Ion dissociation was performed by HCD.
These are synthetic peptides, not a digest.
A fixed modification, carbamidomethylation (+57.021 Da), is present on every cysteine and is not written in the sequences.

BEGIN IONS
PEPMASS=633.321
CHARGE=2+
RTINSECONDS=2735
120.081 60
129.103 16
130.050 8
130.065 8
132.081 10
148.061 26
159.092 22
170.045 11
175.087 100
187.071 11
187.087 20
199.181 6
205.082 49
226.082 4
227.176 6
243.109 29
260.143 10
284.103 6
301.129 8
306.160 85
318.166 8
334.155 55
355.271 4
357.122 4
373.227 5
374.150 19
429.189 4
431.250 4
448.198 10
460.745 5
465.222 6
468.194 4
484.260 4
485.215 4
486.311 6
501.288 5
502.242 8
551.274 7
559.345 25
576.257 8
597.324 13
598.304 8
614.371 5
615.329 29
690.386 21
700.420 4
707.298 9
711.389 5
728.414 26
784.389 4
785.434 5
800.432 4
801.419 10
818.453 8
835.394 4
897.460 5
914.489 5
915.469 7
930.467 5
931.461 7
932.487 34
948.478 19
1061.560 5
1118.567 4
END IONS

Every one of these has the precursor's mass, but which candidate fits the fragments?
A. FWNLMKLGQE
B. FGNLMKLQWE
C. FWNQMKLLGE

C, which is FWNQMKLLGE. Matches among the b and y ions: 6 for A, 4 for B and 14 for C.

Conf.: high, 99%
Peak identities: 306.160: a2 | 120.081: imm F | 334.155: b2 | 205.082: y2 | 932.487: y8 | 243.109: int NQ | 148.061: y1 | 559.345: y5 | 159.092: imm W | 690.386: y6 | 374.150: int NQM | 948.478: b7 | 187.071: y2-H2O | 801.419: y7-NH3 | 260.143: int MK | 448.198: b3 | 707.298: b5 | 576.257: b4 | 502.242: int NQMK | 318.166: y3 | 301.129: int WN | 130.050: y1-H2O | 915.469: y8-NH3 | 199.181: int LL-CO | 486.311: int MKLL | 227.176: int LL | 373.227: int MKL | 930.467: b7-H2O | 501.288: int QMKL | 1061.560: b8 | 835.394: b6 | 355.271: int KLL | 429.189: int WNQ | 800.432: y7-H2O | 431.250: y4